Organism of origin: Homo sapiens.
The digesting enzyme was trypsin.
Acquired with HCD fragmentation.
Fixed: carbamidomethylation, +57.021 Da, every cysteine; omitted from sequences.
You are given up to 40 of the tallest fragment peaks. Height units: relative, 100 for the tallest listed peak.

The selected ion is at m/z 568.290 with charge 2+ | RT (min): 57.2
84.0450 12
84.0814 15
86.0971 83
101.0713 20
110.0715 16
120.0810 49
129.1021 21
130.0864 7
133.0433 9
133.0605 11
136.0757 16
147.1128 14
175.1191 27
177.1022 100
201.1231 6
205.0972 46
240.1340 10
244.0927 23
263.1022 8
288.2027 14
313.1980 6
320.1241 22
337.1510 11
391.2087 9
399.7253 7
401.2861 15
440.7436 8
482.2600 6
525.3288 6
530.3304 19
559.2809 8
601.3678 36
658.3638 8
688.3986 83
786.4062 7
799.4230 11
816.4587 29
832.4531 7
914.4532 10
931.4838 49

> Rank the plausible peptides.
GFDQSAELLR (confident)

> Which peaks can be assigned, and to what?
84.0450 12 imm(E-H2O)
84.0814 15 ?
86.0971 83 imm(L/I)
101.0713 20 imm(Q)
110.0715 16 ?
120.0810 49 imm(F)
129.1021 21 ?
130.0864 7 ?
133.0433 9 ?
133.0605 11 ?
136.0757 16 ?
147.1128 14 ?
175.1191 27 y1
177.1022 100 a2
201.1231 6 ?
205.0972 46 b2
240.1340 10 ?
244.0927 23 internal DQ
263.1022 8 internal FD
288.2027 14 y2
313.1980 6 ?
320.1241 22 b3
337.1510 11 ?
391.2087 9 ?
399.7253 7 y7-H2O++
401.2861 15 y3
440.7436 8 ?
482.2600 6 ?
525.3288 6 ?
530.3304 19 y4
559.2809 8 parent-H2O++
601.3678 36 y5
658.3638 8 ?
688.3986 83 y6
786.4062 7 ?
799.4230 11 ?
816.4587 29 y7
832.4531 7 ?
914.4532 10 y8-NH3
931.4838 49 y8

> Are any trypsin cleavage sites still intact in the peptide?
None present.

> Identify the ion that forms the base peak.
Peak at m/z 177.1022, assigned a2: the first 2 residues (GF), charge 1+, minus CO.